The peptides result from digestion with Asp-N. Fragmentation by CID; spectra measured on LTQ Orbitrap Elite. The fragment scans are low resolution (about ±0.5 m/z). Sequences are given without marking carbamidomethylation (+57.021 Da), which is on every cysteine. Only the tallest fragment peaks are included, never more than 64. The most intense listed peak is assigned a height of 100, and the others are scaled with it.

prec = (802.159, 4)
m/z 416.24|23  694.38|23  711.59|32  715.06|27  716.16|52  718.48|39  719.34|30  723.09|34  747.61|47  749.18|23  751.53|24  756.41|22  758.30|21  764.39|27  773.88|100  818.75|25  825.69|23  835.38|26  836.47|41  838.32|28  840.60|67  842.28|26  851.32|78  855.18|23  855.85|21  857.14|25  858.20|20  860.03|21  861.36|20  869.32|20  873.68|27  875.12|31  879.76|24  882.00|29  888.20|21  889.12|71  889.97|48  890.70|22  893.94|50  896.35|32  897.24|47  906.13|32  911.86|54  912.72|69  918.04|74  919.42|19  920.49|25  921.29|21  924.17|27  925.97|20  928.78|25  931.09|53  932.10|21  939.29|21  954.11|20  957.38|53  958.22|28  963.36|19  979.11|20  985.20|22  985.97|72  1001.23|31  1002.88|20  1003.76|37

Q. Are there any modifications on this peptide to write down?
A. No, none.

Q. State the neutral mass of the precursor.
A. Evaluating 4 × (m/z − 1.00728) gives 3204.607 Da.

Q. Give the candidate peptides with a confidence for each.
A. DHYLGKEMVQNLVHLRFCNPVISHLW [high, 99%]

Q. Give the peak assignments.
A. 931.09: y23+++; 416.24: b3; 764.39: b13++; 918.04: b23+++; 715.06: b12++ or y11++; 851.32: y7 or b21+++

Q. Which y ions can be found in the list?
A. y23.

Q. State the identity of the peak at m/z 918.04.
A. m/z 918.04 is labelled b23+++, which refers to the first 23 residues (DHYLGKEMVQNLVHLRFCNPVIS), charge 3+.

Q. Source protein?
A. Glucose-6-phosphate 1-dehydrogenase (zwf1, O00091), residues 184 to 209.

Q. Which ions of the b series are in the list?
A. b3, b13 and b23.